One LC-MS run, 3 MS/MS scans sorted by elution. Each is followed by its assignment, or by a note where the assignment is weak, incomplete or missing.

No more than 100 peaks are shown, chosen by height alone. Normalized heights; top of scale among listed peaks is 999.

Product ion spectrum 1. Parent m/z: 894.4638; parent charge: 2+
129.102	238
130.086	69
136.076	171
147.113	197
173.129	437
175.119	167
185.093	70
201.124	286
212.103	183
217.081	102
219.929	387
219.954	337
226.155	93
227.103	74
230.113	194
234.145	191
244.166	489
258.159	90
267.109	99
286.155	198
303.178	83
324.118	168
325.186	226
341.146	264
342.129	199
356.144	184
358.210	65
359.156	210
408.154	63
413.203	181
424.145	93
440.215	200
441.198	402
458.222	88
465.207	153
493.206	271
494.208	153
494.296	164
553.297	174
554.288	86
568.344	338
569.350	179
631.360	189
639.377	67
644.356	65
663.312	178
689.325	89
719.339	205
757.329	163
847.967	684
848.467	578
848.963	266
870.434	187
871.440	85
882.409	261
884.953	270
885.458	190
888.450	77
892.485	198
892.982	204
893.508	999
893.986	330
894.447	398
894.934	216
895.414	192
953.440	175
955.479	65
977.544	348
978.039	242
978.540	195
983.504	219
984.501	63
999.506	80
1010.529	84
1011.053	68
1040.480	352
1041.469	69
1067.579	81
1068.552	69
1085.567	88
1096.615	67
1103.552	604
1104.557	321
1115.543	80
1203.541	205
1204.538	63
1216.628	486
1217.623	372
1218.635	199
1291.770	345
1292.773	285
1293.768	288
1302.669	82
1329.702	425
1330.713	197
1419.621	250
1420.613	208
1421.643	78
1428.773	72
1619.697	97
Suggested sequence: QTEVLLSQQEHFLSK isolated at M+1 (prob. 90%)
Residues whose order the peaks leave open: Q1-T2, S7-Q8, Q9-E10, F12-L13
What each peak is: 129.102 is y_1-18 | 130.086 is y_1-17 | 147.113 is y_1 | 212.103 is b_2-18 | 230.113 is b_2 | 234.145 is y_2 | 341.146 is b_3-18 | 342.129 is b_3-17 | 359.156 is b_3 | 440.215 is b_4-18 | 441.198 is b_4-17 | 458.222 is b_4 | 494.296 is y_4 | 553.297 is b_5-18 | 554.288 is b_5-17 | 631.360 is y_5 | 870.434 is y_7-18 | 871.440 is y_7-18 M+1 | 884.953 is p-18^2 | 885.458 is p-18^2 M+1 | 888.450 is y_7 | 999.506 is y_8-17 | 1010.529 is b_9-17 | 1103.552 is y_9 | 1104.557 is y_9 M+1 | 1216.628 is y_10 | 1217.623 is y_10 M+1 | 1218.635 is y_10 M+2 | 1329.702 is y_11 | 1330.713 is y_11 M+1 | 1428.773 is y_12

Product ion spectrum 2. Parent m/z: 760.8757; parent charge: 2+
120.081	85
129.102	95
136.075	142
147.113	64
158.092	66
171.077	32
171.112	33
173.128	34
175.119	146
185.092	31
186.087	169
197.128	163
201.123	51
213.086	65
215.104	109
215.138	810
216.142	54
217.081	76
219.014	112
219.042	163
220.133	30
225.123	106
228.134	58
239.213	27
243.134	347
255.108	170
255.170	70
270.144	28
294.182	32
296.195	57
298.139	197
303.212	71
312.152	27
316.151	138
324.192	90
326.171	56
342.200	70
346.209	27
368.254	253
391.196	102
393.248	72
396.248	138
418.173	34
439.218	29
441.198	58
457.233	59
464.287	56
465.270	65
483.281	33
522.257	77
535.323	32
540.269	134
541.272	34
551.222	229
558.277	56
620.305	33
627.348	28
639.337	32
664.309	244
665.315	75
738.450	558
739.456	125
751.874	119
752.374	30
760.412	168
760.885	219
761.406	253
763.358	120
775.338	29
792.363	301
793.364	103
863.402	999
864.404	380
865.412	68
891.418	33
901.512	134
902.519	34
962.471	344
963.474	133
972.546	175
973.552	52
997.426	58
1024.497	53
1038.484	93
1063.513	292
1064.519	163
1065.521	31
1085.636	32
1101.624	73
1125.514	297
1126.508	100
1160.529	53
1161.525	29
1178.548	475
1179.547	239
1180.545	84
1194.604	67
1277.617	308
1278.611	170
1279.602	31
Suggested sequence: EIVDTVAQLC[Carbamidomethyl]SER isolated at M+1 (prob. 99%)
Residues whose order the peaks leave open: E1-I2, S11-E12
What each peak is: 158.092 is y_1-17 | 171.112 is int(VA) | 173.128 is int(TV-28) | 175.119 is y_1 | 201.123 is int(TV) | 215.104 is int(VD) | 215.138 is a_2 | 216.142 is a_2 M+1 | 217.081 is int(DT) | 225.123 is b_2-18 | 243.134 is b_2 | 298.139 is int(VDT-18) | 316.151 is int(VDT) | 324.192 is b_3-18 | 342.200 is b_3 | 391.196 is y_3 | 439.218 is b_4-18 | 457.233 is b_4 | 540.269 is b_5-18 | 541.272 is b_5-18 M+1 | 551.222 is y_4 | 558.277 is b_5 | 639.337 is b_6-18 | 664.309 is y_5 | 665.315 is y_5 M+1 | 775.338 is y_6-17 | 792.363 is y_6 | 793.364 is y_6 M+1 | 863.402 is y_7 | 864.404 is y_7 M+1 | 865.412 is y_7 M+2 | 962.471 is y_8 | 963.474 is y_8 M+1 | 1063.513 is y_9 | 1064.519 is y_9 M+1 | 1065.521 is y_9 M+2 | 1160.529 is y_10-18 | 1161.525 is y_10-18 M+1 | 1178.548 is y_10 | 1179.547 is y_10 M+1 | 1180.545 is y_10 M+2 | 1277.617 is y_11 | 1278.611 is y_11 M+1

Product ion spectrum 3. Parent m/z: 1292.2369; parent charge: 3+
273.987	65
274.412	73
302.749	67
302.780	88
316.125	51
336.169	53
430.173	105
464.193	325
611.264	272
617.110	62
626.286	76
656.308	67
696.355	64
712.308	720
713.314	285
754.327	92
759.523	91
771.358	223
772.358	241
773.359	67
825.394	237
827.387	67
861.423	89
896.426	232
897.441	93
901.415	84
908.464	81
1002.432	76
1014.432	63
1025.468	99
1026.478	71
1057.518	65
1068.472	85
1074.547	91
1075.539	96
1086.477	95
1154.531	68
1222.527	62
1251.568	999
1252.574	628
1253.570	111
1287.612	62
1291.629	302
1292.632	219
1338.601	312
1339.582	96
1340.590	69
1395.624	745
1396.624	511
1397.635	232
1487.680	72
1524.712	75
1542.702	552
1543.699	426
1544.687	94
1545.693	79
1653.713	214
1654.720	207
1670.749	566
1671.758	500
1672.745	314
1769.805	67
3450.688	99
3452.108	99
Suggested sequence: WENPLMGWASSGDPLSNM[Oxidation]NVQFGSPEEAITFC[Carbamidomethyl]ER isolated at M+2 (prob. 45%); or WENPLMGWASSGDPLSN[Deamidated]M[Oxidation]NVQFGSPEEAITFC[Carbamidomethyl]ER isolated at M+1 (prob. 35%); or WENPLMGWASSGDPLSNM[Oxidation]N[Deamidated]VQFGSPEEAITFC[Carbamidomethyl]ER isolated at M+1 (prob. 15%)
What each peak is for the leading candidate: 316.125 is b_2 | 430.173 is b_3 | 464.193 is y_3 | 611.264 is y_4 | 626.286 is y_10^2 | 712.308 is y_5 | 713.314 is y_5 M+1 | 754.327 is b_6-17 | 771.358 is b_6 | 772.358 is b_6 M+1 | 773.359 is b_6 M+2 | 825.394 is y_6 | 896.426 is y_7 | 1014.432 is b_8 | 1025.468 is y_8 | 1026.478 is y_8 M+1 | 1068.472 is b_9-17 | 1154.531 is y_9 | 1251.568 is y_10 | 1252.574 is y_10 M+1 | 1253.570 is y_10 M+2 | 1338.601 is y_11 | 1395.624 is y_12 | 1396.624 is y_12 M+1 | 1397.635 is y_12 M+2 | 1542.702 is y_13 | 1543.699 is y_13 M+1 | 1653.713 is y_14-17 | 1654.720 is y_14-17 M+1 | 1670.749 is y_14 | 1671.758 is y_14 M+1 | 1769.805 is y_15

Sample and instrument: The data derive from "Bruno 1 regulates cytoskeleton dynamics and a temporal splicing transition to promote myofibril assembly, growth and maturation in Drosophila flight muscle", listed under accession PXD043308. The sample under study is from Drosophila melanogaster. The protease here was trypsin. Recorded with HCD fragmentation (instrument: Q Exactive HF).